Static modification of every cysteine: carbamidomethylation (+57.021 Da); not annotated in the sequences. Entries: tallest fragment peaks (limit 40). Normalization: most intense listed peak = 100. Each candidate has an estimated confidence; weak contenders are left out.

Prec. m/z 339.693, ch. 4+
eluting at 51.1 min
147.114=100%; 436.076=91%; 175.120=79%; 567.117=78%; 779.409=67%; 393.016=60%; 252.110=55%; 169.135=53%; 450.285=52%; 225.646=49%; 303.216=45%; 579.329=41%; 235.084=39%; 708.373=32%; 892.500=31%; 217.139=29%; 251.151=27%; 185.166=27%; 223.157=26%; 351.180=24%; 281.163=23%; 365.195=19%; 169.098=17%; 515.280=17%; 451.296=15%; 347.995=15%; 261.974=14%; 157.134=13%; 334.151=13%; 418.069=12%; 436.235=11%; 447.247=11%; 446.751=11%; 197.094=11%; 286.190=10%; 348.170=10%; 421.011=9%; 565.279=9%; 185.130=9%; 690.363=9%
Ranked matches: {"LVNHLAEEFKR": "near certain"}
Modified residues: none | Molecular formula: C61H98N18O17 | Matched intensity: 43% | Cleavages seen: 8 of 10 | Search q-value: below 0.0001 | Observed mass: 1354.743 Da | Order taken from the database: L1-N3
Ion assignments:
| m/z | ion |
|---|---|
| 175.120 | y1 |
| 185.166 | a2 |
| 225.646 | y3++ |
| 281.163 | y4-H2O++ |
| 286.190 | y2-NH3 |
| 303.216 | y2 |
| 351.180 | int VNH |
| 365.195 | int NHL |
| 436.235 | int NHLA |
| 446.751 | y7++ |
| 450.285 | y3 |
| 515.280 | y8++ |
| 579.329 | y4 |
| 690.363 | y5-H2O |
| 708.373 | y5 |
| 779.409 | y6 |
| 892.500 | y7 |

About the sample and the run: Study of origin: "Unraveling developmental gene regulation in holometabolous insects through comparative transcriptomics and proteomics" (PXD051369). This one is from Bombyx mori. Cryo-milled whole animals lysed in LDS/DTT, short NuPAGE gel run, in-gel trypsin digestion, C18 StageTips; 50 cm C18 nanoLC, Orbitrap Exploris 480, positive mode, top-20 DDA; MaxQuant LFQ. Conditions of this sample: material: whole animal; time: egg, freshly laid (white); stage: egg. Protein cleavage by trypsin. Note that the data were acquired on Orbitrap Exploris 480 with HCD fragmentation.